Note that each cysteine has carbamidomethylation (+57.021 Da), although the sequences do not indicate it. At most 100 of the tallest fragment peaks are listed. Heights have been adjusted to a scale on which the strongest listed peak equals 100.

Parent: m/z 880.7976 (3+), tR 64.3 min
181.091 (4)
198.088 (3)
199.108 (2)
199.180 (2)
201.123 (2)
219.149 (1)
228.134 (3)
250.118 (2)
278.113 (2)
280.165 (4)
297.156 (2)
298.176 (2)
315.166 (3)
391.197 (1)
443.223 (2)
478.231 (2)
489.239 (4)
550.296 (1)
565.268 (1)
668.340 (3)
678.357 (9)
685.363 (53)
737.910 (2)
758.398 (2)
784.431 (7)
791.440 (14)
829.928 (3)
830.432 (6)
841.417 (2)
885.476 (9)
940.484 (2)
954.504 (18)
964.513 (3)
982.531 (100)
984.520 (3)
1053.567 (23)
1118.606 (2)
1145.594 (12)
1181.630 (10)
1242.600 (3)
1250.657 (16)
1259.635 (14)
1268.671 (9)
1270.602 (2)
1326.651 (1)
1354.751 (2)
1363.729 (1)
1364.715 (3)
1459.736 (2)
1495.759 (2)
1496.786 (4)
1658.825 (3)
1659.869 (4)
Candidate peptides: {"LLADHQIYVQSINYPTVPVGQER": 0.99}
Elemental formula: C119H186N32O36
Mass error: +0.1 ppm
Matched intensity: 88%
Cleavages seen: 14 of 22
Protein match: 5-aminolevulinate synthase (SMACR_05362, A0A8S8ZPQ8)
Taxon: Sordaria macrospora
Order not fixed by the main ion series: L1-H5, P18-V19, G20-R23
Peak labels: internal PT at 199.108, a2 at 199.180, internal SI at 201.123, internal VQ at 228.134, internal NY-CO at 250.118, internal NY at 278.113, internal PTV-H2O at 280.165, internal VQS-H2O at 297.156, internal PTV at 298.176, internal VQS at 315.166, internal YVQ at 391.197, internal QSIN at 443.223, internal YVQS at 478.231, y4 at 489.239, b5 at 550.296, y6-NH3 at 668.340, b6 at 678.357, y6 at 685.363, y7 at 784.431, b7 at 791.440, b14^2 at 829.928, y8 at 885.476, b8 at 954.504, y9-H2O at 964.513, y9 at 982.531, b9 at 1053.567, y10 at 1145.594, b10 at 1181.630, y11-NH3 at 1242.600, b11-H2O at 1250.657, y11 at 1259.635, b11 at 1268.671, b12-H2O at 1363.729, b12-NH3 at 1364.715

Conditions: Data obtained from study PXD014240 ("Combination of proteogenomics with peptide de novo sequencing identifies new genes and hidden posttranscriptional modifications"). Sampled organism(s): Sordaria macrospora. Conditions of this sample: strain: R19027 (wild type); genotype: wild type; genome: PRJNA391581; material: mycelium; time: 7 days; medium: BMM liquid medium; method: trypsin digestion, pH 8. Proteolysis was carried out with trypsin.